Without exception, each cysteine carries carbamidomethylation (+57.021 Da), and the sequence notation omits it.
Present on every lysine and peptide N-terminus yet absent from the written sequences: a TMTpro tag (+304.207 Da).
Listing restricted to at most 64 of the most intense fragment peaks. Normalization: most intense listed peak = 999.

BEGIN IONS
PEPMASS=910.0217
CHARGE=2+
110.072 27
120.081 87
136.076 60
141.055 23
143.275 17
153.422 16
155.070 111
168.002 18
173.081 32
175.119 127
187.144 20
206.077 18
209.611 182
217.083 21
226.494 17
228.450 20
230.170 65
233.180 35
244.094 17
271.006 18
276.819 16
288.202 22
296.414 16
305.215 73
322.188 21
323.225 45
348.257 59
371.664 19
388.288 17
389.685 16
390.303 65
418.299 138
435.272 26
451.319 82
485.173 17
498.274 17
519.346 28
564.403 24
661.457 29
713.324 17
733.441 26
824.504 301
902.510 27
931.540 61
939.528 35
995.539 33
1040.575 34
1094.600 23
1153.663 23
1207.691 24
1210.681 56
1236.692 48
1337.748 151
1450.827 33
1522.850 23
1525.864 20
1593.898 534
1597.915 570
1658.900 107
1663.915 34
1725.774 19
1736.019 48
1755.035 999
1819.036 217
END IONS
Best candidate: LTM[+15.9949]ITDYLLLFR
Match probability: 0.99
Modifications: oxidation on M3 | Molecular formula: C79[13C]7H140N16[15N]2O22S | Precursor error: +0.1 ppm | Bonds covered: 9 of 11 | Source protein: Tyrosine-protein kinase receptor (IGF1R, A0A9F3QS53) | Organism: Python bivittatus | Order not fixed by the main ion series: Y7-L9
Explained peaks: y6+ = 824.50, prec+ = 1819.04, y11-CH4SO+ = 1337.75, b1+ = 418.30, y1+ = 175.12, imm(F) = 120.08, cleaved tag = 305.22, a1+ = 390.30, b6-CH4SO+ = 931.54, imm(Y) = 136.08, y10-CH4SO+ = 1236.69, y7+ = 939.53, y8+ = 1040.58, b6+ = 995.54, b2+ = 519.35, y3+ = 435.27, b8-CH4SO+ = 1207.69, y9+ = 1153.66, b7-CH4SO+ = 1094.60, y2+ = 322.19

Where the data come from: Species of origin: Python bivittatus. The sample: material: heart ventricle tissue; mixed: pooled feeding timepoints (TMT multiplex). The enzyme used for digestion was trypsin. MS/MS acquired on Q Exactive HF-X. Multiply charged fragments may be listed at their singly charged m/z, since the data were charge-deconvoluted.